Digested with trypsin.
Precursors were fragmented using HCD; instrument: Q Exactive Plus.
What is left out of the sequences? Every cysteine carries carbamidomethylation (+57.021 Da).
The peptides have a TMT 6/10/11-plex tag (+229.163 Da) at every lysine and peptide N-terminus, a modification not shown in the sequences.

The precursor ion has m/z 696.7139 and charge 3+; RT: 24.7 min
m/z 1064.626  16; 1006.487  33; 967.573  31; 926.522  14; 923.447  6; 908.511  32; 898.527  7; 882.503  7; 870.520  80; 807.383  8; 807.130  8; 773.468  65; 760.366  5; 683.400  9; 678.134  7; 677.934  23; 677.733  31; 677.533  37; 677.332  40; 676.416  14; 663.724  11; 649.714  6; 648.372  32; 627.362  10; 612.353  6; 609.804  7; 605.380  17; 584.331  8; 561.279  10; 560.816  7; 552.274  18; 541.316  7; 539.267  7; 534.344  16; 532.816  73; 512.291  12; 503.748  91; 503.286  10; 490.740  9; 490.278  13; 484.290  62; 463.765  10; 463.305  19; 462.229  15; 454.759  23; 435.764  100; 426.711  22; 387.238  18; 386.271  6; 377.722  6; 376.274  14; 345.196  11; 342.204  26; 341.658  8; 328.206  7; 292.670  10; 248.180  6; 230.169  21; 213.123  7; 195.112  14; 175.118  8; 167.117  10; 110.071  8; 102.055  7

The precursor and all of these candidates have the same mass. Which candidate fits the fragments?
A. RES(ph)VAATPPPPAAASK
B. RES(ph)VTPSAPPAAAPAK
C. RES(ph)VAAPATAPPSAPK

A: RES(ph)VAATPPPPAAASK. Number of matched b and y ions: 20 for A, 3 for B and 6 for C.

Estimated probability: 99%
Marked peaks:
376.274	y1
463.305	y2
534.344	y3
605.380	y4
676.416	y5
773.468	y6
387.238	y6++
870.520	y7
435.764	y7++
967.573	y8
484.290	y8++
1064.626	y9
532.816	y9++
386.271	b1
341.658	b3++
426.711	b5++
923.447	b6
462.229	b6++
561.279	b8++
609.804	b9++
584.331	b3-H3PO4
292.670	b3-H3PO4++
683.400	b4-H3PO4
342.204	b4-H3PO4++
377.722	b5-H3PO4++
926.522	b7-H3PO4
1006.487	b7-H2O
463.765	b7-H3PO4++
503.748	b7-H2O++
512.291	b8-H3PO4++
552.274	b8-H2O++
560.816	b9-H3PO4++
167.117	int(PP-CO)
195.112	int(PP)
102.055	E immonium
230.169	cleaved tag